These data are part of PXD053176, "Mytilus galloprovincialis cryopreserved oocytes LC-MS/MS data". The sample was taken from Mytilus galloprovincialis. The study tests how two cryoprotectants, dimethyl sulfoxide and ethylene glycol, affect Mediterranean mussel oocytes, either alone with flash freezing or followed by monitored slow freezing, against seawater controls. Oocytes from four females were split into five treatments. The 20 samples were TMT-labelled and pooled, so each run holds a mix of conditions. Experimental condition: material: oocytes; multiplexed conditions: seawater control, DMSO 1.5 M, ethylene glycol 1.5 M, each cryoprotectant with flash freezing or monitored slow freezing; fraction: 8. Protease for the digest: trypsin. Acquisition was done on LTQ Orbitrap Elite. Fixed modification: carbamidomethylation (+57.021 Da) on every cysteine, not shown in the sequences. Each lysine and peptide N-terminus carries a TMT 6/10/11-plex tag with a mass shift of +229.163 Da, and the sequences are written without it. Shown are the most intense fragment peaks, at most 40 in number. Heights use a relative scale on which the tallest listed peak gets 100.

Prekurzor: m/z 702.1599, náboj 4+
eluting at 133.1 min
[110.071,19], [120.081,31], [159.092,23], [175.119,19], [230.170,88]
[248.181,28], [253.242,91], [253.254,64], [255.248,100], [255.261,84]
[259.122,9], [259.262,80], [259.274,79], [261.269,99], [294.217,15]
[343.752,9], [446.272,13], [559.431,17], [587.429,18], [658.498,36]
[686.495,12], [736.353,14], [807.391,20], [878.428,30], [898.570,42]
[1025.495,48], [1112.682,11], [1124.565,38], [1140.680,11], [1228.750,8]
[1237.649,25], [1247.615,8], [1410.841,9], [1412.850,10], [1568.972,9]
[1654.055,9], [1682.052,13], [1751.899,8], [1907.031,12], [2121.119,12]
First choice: KVPDNQAKIVFAAGNFWGR
Chance of being right: 99%
Molecular formula: C122[13C]12H208N31[15N]3O31; Error: +1.7 ppm; Intensity explained: 42%; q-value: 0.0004; Observed mass: 2804.610 Da; Order not shown by the fragments: P3-D4, N5-Q6, A7-K8, G14-G18
Ion assignments: 175.119 [y1+ +R]; 736.353 [y6+]; 807.391 [y7+ +A]; 878.428 [y8+ +A]; 1025.495 [y9+ +F]; 1124.565 [y10+ +V]; 1237.649 [y11+ +I]; 587.429 [b1+ +K]; 294.217 [b1++]; 686.495 [b2+ +V]; 343.752 [b2++]; 898.570 [b4+ +PD]; 1140.680 [b6+ +NQ]; 1568.972 [b8+ +AK]; 1682.052 [b9+ +I]; 559.431 [a1+]; 658.498 [a2+]; 1112.682 [a6+]; 1654.055 [a9+]; 120.081 [F immonium]; 159.092 [W immonium]; 230.170 [cleaved tag]